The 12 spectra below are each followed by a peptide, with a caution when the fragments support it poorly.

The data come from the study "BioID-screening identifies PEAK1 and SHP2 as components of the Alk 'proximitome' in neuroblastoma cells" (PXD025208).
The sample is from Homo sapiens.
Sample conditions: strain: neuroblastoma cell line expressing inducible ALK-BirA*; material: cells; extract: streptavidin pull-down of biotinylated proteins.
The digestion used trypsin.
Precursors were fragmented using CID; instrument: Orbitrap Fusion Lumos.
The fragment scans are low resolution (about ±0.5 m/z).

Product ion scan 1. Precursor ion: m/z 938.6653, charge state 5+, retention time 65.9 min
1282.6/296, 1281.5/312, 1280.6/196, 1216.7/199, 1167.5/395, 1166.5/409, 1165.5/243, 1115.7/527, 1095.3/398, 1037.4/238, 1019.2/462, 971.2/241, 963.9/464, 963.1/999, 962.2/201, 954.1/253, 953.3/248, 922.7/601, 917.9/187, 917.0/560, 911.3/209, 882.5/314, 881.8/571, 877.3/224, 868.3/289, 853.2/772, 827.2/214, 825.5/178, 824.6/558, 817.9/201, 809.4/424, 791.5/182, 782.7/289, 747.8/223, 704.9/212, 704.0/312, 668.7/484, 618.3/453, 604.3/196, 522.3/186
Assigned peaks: [(618.3, "y6"), (1166.5, "y12"), (1280.6, "y13 +N"), (809.4, "b4"), (522.3, "b6^2+ +PH"), (668.7, "b8^2+ +YE"), (704.0, "b9^2+ +A"), (747.8, "b10^2+ +S"), (877.3, "b13^2+ +SAT"), (971.2, "b15^2+ +TS"), (962.2, "y19^2+ or b15-18^2+")]
Proposed peptide: (+304.21)-QQTFPHYEASSATTSPFFK(+304.21)PPAQHLNGSAAFN(+0.98)GVDDGR with an M+2 precursor, 0.55; else (+304.21)-QQTFPHYEASSATTSPFFK(+304.21)PPAQHLN(+0.98)GSAAFNGVDDGR with an M+2 precursor, 0.25
Source protein: Protein numb homolog (NUMB, P49757)
Precursor neutral mass: 4688.290 Da (M+2 peak)

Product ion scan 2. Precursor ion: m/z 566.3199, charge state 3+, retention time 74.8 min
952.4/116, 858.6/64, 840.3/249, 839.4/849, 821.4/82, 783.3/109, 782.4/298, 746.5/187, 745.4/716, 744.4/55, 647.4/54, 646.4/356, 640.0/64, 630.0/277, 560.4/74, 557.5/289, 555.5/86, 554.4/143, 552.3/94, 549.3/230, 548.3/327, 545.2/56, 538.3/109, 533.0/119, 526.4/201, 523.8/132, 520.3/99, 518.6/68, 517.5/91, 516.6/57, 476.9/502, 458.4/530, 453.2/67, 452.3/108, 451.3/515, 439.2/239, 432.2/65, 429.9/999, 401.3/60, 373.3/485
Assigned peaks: [(439.2, "y3 +TYR"), (552.3, "y4 +I"), (782.4, "y6 +N(+0.98)D"), (839.4, "y7 +G"), (952.4, "y8 +I"), (476.9, "y8^2+"), (526.4, "y9^2+ +V"), (646.4, "b3 +(+304.21)-DII"), (745.4, "b4 +V"), (373.3, "b4^2+"), (858.6, "b5 +I"), (429.9, "b5^2+"), (458.4, "b6^2+ +G"), (630.0, "b9^2+ +N(+0.98)DI"), (821.4, "y7-18"), (517.5, "y9-18^2+"), (560.4, "precursor-18^3+"), (647.4, "b3 13C"), (746.5, "b4 13C"), (783.3, "y6 13C"), (840.3, "y7 13C")]
Proposed peptide: (+304.21)-DIIVIGN(+0.98)DITYR, 0.95
PTMs: a TMTpro tag on the N-terminus and deamidation on N7
Share of listed intensity explained: 71%
Source protein: Acetyl-CoA carboxylase 1 (ACACA, Q13085)
Precursor neutral mass: 1695.938 Da
Order not shown by the fragments: D1-I3, N7-D8, T10-R12

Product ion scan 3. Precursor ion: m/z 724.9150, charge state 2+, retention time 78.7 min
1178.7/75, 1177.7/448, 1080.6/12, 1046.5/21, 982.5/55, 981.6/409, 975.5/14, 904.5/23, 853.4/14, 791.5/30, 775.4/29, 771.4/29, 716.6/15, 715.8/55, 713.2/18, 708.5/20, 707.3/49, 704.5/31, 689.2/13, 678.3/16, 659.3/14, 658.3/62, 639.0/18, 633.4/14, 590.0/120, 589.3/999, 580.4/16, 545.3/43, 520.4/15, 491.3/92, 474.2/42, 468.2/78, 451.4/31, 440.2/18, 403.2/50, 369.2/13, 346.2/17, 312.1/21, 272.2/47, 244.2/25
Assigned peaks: [(403.2, "y5"), (474.2, "y6 +A"), (545.3, "y7 +A"), (658.3, "y8 +I"), (771.4, "y9 +I"), (981.6, "y11 +PL"), (491.3, "y11^2+"), (1177.7, "y13 +PV"), (589.3, "y13^2+"), (369.2, "b4"), (468.2, "b5 +V"), (678.3, "b7 +PL"), (791.5, "b8 +I"), (904.5, "b9 +I"), (975.5, "b10 +A"), (1046.5, "b11 +A"), (244.2, "a3"), (715.8, "precursor-18^2+"), (659.3, "y8 13C"), (982.5, "y11 13C"), (1178.7, "y13 13C")]
Proposed peptide: DGVPVPLIIAAGGGGR, 0.99
PTMs: none
Share of listed intensity explained: 83%
Source protein: ALK tyrosine kinase receptor (ALK, Q9UM73)
Precursor neutral mass: 1447.815 Da
Order not shown by the fragments: D1-V3, P6-L7, G12-R16

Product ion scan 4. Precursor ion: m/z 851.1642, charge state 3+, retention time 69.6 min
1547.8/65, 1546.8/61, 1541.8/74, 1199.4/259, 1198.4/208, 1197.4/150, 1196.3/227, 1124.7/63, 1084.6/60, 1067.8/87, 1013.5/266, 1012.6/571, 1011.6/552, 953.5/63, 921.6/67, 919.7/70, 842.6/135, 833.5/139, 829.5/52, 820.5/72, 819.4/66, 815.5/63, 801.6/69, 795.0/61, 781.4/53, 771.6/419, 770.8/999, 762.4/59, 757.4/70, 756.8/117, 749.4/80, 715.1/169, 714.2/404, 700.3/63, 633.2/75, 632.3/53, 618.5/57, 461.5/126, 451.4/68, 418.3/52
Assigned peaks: [(1011.6, "y9"), (418.3, "b1 +(+304.21)-I"), (921.6, "b3 +AK(+304.21)"), (461.5, "b3^2+"), (632.3, "b6^2+ +PMN"), (770.8, "b8^2+ +YI"), (714.2, "y6 or b7^2+")]
Proposed peptide: (+304.21)-IAK(+304.21)PMNYIPVTPSVQQR with an M+1 precursor, 0.98
PTMs: a TMTpro tag on the N-terminus and a TMTpro tag on K3
Share of listed intensity explained: 35%
Source protein: DNA polymerase zeta catalytic subunit (REV3L, O60673)
Precursor neutral mass: 2550.471 Da (M+1 peak)
Order not shown by the fragments: A2-K3, P4-N6, Y7-I8, P9-R17

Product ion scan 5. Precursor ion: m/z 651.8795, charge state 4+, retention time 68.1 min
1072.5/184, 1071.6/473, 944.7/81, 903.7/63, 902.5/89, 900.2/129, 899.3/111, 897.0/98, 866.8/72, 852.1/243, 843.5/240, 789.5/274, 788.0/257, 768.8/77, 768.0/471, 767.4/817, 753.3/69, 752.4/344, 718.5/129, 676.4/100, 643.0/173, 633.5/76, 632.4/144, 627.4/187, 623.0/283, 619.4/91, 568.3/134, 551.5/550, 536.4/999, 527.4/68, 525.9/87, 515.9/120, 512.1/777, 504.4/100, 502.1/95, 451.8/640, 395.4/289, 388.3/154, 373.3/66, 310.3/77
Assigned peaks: [(619.4, "y3 +PAK(+304.21)"), (310.3, "y3^2+"), (1071.6, "y7"), (536.4, "y7^2+"), (752.4, "y8^2+ +K(+304.21)"), (502.1, "y8^3+"), (788.0, "y9^2+ +A"), (525.9, "y9^3+"), (852.1, "y10^2+ +Q"), (676.4, "b4"), (789.5, "b5 +I"), (395.4, "b5^2+"), (902.5, "b6 +L"), (451.8, "b6^2+"), (515.9, "b7^2+ +Q"), (551.5, "b8^2+ +A"), (767.4, "b9^2+ +K(+304.21)"), (866.8, "b11^2+ +PT"), (504.4, "y2-18"), (388.3, "y5-98^2+"), (944.7, "b13-98^2+"), (627.4, "precursor-98^4+"), (903.7, "b6 13C"), (1072.5, "y7 13C")]
Proposed peptide: (+304.21)-SLGNILQAK(+304.21)PTSS(+79.97)PAK(+304.21), 0.90; else (+304.21)-SLGNILQAK(+304.21)PTS(+79.97)SPAK(+304.21), 0.10
PTMs: a TMTpro tag on the N-terminus, a TMTpro tag on K9, phosphorylation on S13 and a TMTpro tag on K16
Share of listed intensity explained: 68%
Source protein: Treacle protein (TCOF1, Q13428)
Precursor neutral mass: 2603.489 Da
Order not shown by the fragments: S1-N4, P10-T11, S12-S13, P14-K16

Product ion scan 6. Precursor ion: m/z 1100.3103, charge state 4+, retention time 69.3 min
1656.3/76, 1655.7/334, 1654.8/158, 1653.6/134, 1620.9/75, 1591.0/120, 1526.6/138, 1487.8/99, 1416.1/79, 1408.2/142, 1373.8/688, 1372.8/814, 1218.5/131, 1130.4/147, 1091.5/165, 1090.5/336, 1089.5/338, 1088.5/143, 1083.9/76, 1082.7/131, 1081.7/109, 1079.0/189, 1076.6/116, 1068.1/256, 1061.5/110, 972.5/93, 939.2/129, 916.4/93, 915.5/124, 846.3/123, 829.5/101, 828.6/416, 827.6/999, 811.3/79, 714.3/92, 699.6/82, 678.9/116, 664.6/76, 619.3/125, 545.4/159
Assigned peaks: [(1089.5, "y7"), (545.4, "y7^2+"), (1218.5, "y8 +E"), (1372.8, "y20^2+"), (915.5, "y20^3+"), (1408.2, "y21^2+ +A"), (939.2, "y21^3+"), (1653.6, "b13"), (1654.8, "b26^2+"), (827.6, "b13^2+ or y17^3+")]
Proposed peptide: (+304.21)-STAPETAIEC(+45.99)TQAPAPASEDEK(+304.21)VVVEPPEGEEK(+304.21) with an M+1 precursor, 0.60
Precursor neutral mass: 4397.212 Da (M+1 peak)

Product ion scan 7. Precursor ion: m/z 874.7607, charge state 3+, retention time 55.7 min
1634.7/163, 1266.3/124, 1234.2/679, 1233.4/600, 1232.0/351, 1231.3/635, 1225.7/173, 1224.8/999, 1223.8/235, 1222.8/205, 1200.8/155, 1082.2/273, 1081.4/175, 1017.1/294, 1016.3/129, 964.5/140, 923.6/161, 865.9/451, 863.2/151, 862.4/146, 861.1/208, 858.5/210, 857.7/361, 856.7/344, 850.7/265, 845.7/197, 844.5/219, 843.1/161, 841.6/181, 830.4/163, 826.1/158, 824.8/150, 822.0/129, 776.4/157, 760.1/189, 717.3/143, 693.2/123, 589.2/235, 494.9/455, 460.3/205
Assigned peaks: [(460.3, "y4"), (589.2, "y5 +E"), (494.9, "y8^2+ +RNE"), (717.3, "y12^2+"), (923.6, "y16^2+"), (776.4, "b5"), (760.1, "b12^2+"), (1017.1, "b16^2+"), (1081.4, "b17^2+ or y19^2+")]
Proposed peptide: (+304.21)-GVEGELGNEESLDRNEEGLDR with an M+1 precursor, 0.85
PTMs: a TMTpro tag on the N-terminus
Share of listed intensity explained: 19%
Source protein: A-kinase anchor protein 1, mitochondrial (AKAP1, Q92667)
Precursor neutral mass: 2621.260 Da (M+1 peak)
Order not shown by the fragments: G1-E5, L6-E9, E10-L12, R14-E16, G18-R21

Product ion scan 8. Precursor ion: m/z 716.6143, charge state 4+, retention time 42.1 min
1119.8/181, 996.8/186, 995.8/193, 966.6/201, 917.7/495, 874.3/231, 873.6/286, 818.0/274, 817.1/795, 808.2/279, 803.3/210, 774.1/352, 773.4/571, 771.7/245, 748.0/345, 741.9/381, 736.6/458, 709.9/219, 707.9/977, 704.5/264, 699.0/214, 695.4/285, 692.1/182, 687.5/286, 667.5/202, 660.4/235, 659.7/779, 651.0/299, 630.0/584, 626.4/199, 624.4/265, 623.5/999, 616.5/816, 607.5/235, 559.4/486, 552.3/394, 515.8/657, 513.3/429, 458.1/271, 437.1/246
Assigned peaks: [(552.3, "y2 +TK(+304.21)"), (623.5, "y3 +A"), (736.6, "y4 +I"), (873.6, "y5 +H"), (630.0, "y9^2+"), (687.5, "y10^2+ +D"), (773.4, "y12^2+ +N(+0.98)G"), (817.1, "y13^2+ +S"), (874.3, "y14^2+ +N"), (917.7, "y15^2+ +S"), (1119.8, "y19^2+"), (513.3, "b2 +(+304.21)-AH"), (626.4, "b3 +L"), (515.8, "b7^2+"), (559.4, "b8^2+ +S"), (616.5, "b9^2+ +N"), (803.3, "b13^2+"), (995.8, "b17^2+"), (748.0, "b19^3+ +HI"), (771.7, "b20^3+ +A"), (808.2, "y13-18^2+"), (695.4, "b4-18"), (624.4, "y3 13C")]
Proposed peptide: (+304.21)-AHLSSDDSNSN(+0.98)GDSAQVHIATK(+304.21), 0.90
PTMs: a TMTpro tag on the N-terminus, deamidation on N11 and a TMTpro tag on K22
Share of listed intensity explained: 64%
Source protein: A-kinase anchor protein 11 (AKAP11, Q9UKA4)
Precursor neutral mass: 2862.428 Da
Order not shown by the fragments: A1-H2, S4-D7, N11-G12, S14-V17, T21-K22

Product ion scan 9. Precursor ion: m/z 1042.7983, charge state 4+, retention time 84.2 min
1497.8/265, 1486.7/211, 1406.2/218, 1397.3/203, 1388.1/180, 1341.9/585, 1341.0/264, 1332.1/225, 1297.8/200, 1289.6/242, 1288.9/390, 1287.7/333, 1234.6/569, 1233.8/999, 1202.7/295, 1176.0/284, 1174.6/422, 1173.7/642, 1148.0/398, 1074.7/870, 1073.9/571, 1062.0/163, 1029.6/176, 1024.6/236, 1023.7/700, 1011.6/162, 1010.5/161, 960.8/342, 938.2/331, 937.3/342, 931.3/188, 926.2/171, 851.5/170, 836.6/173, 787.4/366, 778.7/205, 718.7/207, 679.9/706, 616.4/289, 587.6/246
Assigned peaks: [(1023.7, "y15^2+"), (1073.9, "y16^2+ +T"), (1148.0, "y17^2+ +F"), (1176.0, "y18^2+ +G"), (1341.0, "y21^2+ +SQN"), (616.4, "b3 +(+304.21)-VLV"), (1074.7, "b8"), (1173.7, "b9 +V"), (587.6, "b9^2+"), (1287.7, "b10 +N"), (1486.7, "b12 +AQ"), (851.5, "b14^2+ +SQ"), (937.3, "b16^2+ +NG"), (1010.5, "b17^2+ +F"), (1011.6, "y6-17"), (960.8, "y23^3+ or b7"), (1174.6, "b9 13C")]
Proposed peptide: (+304.21)-VLVTN(+0.98)GANVNAQSQNGFTPLYMAAQENHLEVVK(+304.21) with an M+2 precursor, 0.50; else (+304.21)-VLVTNGAN(+0.98)VNAQSQNGFTPLYMAAQENHLEVVK(+304.21) with an M+2 precursor, 0.05
Precursor neutral mass: 4167.164 Da (M+2 peak)

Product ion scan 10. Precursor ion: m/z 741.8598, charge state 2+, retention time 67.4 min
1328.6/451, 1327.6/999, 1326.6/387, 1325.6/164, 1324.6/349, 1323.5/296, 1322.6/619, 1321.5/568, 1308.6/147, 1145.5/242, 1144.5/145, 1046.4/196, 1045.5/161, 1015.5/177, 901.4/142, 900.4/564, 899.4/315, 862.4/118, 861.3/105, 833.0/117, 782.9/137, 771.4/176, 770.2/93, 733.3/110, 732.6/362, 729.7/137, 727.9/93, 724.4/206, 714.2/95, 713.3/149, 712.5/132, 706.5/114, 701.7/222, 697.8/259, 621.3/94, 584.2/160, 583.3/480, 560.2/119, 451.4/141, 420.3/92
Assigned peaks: [(621.3, "y5"), (770.2, "y6 +C(+45.99)"), (899.4, "y7 +E"), (583.3, "b2 +(+304.21)-YD"), (712.5, "b3 +E"), (861.3, "b4 +C(+45.99)"), (1045.5, "b6 +LA"), (1144.5, "b7 +V"), (420.3, "y3-17"), (732.6, "precursor-18^2+"), (584.2, "b2 13C")]
Proposed peptide: (+304.21)-YDEC(+45.99)LAVYR with an M+1 precursor, 0.99
PTMs: a TMTpro tag on the N-terminus and methylthio (MMTS) blocking on C4
Share of listed intensity explained: 22%
Source protein: Signal recognition particle subunit SRP72 (SRP72, O76094)
Precursor neutral mass: 1481.705 Da (M+1 peak)
Order not shown by the fragments: Y1-D2, L5-A6, Y8-R9

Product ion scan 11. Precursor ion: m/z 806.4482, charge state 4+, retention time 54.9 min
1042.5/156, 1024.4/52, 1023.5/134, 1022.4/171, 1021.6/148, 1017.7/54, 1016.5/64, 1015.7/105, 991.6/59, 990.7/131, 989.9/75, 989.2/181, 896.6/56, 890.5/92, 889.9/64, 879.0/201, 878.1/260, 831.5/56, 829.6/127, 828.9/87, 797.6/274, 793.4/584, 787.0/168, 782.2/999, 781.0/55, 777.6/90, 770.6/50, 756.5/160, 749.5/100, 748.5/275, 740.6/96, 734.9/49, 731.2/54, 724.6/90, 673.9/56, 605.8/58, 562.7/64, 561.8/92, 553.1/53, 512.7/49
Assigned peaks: [(748.5, "y4"), (878.1, "y10^2+"), (734.9, "b10^2+"), (673.9, "y7-98^2+"), (793.4, "b16-98^3+"), (1042.5, "y13^2+ or y14-98^2+"), (782.2, "precursor-98^4+"), (749.5, "y4 13C")]
Proposed peptide: (+304.21)-YQQETSVSQLPGRPK(+304.21)S(+79.97)PLSK(+304.21), 0.75
Precursor neutral mass: 3221.764 Da

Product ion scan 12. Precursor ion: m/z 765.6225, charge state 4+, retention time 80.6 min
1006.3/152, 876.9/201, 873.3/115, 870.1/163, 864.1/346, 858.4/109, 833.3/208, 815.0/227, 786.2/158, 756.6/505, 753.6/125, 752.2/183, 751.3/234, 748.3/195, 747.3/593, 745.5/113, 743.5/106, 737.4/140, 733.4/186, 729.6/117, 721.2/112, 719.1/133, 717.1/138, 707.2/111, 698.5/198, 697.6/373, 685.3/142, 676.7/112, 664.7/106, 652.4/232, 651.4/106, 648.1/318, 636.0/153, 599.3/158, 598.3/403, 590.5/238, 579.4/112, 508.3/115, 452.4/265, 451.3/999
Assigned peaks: [(451.3, "y1 +K(+304.21)"), (598.3, "y2 +F"), (685.3, "y3 +S"), (733.4, "b4"), (697.6, "b10^2+"), (452.4, "y1 13C"), (599.3, "y2 13C")]
Proposed peptide: (+304.21)-NQDATEDTDVQNMNEYLSSFK(+304.21) with an M+2 precursor, 0.85
PTMs: a TMTpro tag on the N-terminus and a TMTpro tag on K21
Share of listed intensity explained: 29%
Source protein: Chromodomain-helicase-DNA-binding protein 3 (CHD3, Q12873)
Precursor neutral mass: 3058.461 Da (M+2 peak)
Order not shown by the fragments: N1-A4, T5-V10, Q11-S18